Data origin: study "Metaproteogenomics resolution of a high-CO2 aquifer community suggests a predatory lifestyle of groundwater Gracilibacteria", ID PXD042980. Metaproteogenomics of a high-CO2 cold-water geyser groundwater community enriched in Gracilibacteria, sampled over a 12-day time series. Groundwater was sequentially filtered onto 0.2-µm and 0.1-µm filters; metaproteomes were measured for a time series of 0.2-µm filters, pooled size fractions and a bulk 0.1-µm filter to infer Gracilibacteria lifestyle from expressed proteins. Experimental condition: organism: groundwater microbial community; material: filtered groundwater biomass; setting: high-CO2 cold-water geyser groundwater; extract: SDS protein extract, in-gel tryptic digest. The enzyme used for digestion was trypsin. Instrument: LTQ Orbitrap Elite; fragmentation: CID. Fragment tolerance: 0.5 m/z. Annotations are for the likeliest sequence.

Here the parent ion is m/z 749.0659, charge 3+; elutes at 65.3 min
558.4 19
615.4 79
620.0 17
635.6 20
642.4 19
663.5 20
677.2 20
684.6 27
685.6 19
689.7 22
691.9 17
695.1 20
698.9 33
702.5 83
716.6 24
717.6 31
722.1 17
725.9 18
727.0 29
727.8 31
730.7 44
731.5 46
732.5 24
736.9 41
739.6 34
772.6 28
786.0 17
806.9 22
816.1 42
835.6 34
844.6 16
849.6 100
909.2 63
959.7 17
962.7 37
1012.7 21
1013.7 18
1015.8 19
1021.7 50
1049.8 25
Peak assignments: y6 (558.4); y7 (615.4); y8 (702.5); y9 (849.6); y10 (962.7); y18++ (909.2); b11 (1049.8); b13++ (642.4); b14++ (698.9); b15++ (772.6); b16++ (816.1); b17++ (844.6); b21++ (1021.7); b21-H2O++ (1012.7)
Interpretation: SGLGNPQKPIGSFLFSGPTGVGK
Assignment confidence: 0.90
Modified residues: none
Calculated mass: 2244.1903 Da
Share of listed intensity explained: 49%
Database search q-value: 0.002
Measured neutral mass: 2244.176 Da